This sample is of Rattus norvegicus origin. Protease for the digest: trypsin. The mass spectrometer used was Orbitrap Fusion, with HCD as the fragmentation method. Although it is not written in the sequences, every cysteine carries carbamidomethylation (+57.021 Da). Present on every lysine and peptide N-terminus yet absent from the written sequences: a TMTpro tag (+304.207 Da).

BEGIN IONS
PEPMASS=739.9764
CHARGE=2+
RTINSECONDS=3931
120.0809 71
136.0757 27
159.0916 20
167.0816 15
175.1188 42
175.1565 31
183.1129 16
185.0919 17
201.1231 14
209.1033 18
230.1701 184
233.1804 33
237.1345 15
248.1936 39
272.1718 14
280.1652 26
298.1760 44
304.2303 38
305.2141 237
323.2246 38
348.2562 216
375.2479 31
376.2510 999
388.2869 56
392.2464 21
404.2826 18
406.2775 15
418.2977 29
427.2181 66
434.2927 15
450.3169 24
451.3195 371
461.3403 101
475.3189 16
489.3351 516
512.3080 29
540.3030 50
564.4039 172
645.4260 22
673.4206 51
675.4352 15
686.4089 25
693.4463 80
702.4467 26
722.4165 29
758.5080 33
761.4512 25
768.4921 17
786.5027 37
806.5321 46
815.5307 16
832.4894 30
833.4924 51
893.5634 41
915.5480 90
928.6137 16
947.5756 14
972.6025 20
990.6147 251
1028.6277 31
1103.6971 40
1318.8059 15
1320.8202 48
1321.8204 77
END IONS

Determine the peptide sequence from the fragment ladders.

At charge 2+, a precursor m/z of 739.9764 gives a neutral mass of 1477.938 Da.

y ladder (C-terminus first), start = water + proton (19.018):
y1 451.3195: +432.3017 = K(+304.21)
y2 564.4039: +113.0844 = L/I
y3 693.4463: +129.0424 = E
y4 806.5321: +113.0858 = L/I
y5 893.5634: +87.0313 = S
y6 990.6147: +97.0513 = P
y7 1103.6971: +113.0824 = L/I
From: last y ion; to: whole peptide (MH+); difference: 375.25 = A with the terminal +304.21

b ladder as read from the N-terminus, with a proton (1.007) as the base:
b1 376.2510: +375.2437 = A with the terminal +304.21
b2 489.3351: +113.0841 = L/I
b4 673.4206: +184.0855 = possibly P + S (order not shown)
b5 786.5027: +113.0821 = L/I
b6 915.5480: +129.0453 = E
b7 1028.6277: +113.0797 = L/I
Subtracting water and the last b ion from MH+: 432.31 = K(+304.21)

The matching peptide is ALPSLELK; 1477.937 Da is its calculated mass. Caveat: nothing in these steps tells L from I.

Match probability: 0.99
Peaks accounted for: int(PS-H2O) (167.0816), int(SL-H2O) (183.1129), int(PS) (185.0919), int(SL) (201.1231), int(LPS-H2O) (280.1652), int(LPS) (298.1760), whole tag (305.2141), a1 (348.2562), b1 (376.2510), int(PSLE) (427.2181), y1-NH3 (434.2927), y1 (451.3195), a2 (461.3403), b2 (489.3351), int(PSLEL) (540.3030), y2 (564.4039), a4 (645.4260), b4 (673.4206), y3-H2O (675.4352), y3 (693.4463), a5 (758.5080), b5-H2O (768.4921), b5 (786.5027), y4 (806.5321), y5 (893.5634), b6 (915.5480), y6-H2O (972.6025), y6 (990.6147), b7 (1028.6277), y7 (1103.6971)